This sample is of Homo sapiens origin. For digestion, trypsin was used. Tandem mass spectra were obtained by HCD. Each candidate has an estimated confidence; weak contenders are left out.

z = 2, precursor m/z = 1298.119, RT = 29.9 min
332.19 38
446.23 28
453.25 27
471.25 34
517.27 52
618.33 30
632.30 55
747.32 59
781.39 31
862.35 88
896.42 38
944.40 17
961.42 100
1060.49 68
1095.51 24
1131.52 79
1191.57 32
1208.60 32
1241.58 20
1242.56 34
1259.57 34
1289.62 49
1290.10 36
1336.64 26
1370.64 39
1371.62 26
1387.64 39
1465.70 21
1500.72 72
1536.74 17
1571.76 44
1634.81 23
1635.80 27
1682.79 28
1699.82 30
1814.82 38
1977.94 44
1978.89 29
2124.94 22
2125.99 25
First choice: DVKQFYDQALQQAVVDDDANNAK (confidence 99%)
Formula: C111H171N31O41 | Theoretical neutral mass: 2594.2249 Da | Bonds covered: 17 of 22 | Source protein: CD81 antigen (CD81, P60033) | Neutral mass: 2594.223 Da | Order not fixed by the main ion series: D1-Q4, N21-K23
Marked peaks: 961.42: y9, 862.35: y8, 1131.52: y11, 1500.72: y14, 1060.49: y10, 747.32: y7, 632.30: y6, 517.27: y5, 1289.62: parent-NH3++, 1571.76: y15, 1387.64: y13, 332.19: y3, 896.42: b7, 1242.56: y12-NH3, 471.25: b4, 1259.57: y12, 1208.60: b10, 1191.57: b10-NH3, 781.39: b6, 618.33: b5, 1699.82: y16, 1682.79: y16-NH3, 446.23: y4, 1635.80: b14 iso1, 453.25: b4-H2O, 1336.64: b11, 1095.51: b9, 1634.81: b14, 1241.58: y12-H2O, 944.40: y9-NH3